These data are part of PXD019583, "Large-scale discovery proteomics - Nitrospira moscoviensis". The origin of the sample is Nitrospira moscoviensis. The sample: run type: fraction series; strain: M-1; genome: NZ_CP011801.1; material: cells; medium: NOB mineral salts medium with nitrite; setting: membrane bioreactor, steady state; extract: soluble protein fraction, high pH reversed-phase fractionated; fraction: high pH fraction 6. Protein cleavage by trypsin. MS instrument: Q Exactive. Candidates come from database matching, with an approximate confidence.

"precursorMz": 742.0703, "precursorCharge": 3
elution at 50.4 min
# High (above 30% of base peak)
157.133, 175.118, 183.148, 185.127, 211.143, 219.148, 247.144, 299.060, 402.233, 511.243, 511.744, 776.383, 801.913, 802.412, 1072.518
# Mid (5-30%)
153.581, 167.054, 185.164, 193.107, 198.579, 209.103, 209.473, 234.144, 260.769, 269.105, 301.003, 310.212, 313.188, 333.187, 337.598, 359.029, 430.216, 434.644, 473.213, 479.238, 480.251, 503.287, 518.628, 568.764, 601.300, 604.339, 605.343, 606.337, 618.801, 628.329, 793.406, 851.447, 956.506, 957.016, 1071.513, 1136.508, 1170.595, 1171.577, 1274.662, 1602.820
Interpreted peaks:
y2 +SK: 234.144
y4 +PA: 402.233
y16: 1602.820
y16^2+: 801.913
y17^2+ +V: 851.447
b2 +AI: 185.127
b3 +Q: 313.188
y4-NH3^2+: 193.107
y16-NH3^2+: 793.406
a2: 157.133
internal PLV: 310.212
y16^2+ iso1: 802.412
Top hit: AIQPLVPSSDHVVHLAGTPASK [90%]
PTMs: none | Monoisotopic mass: 2223.2012 Da | Mass error: -5.4 ppm | Share of listed intensity explained: 27% | Backbone bonds with an ion: 6 of 21 | Species: Nitrospira moscoviensis | Neutral mass: 2223.189 Da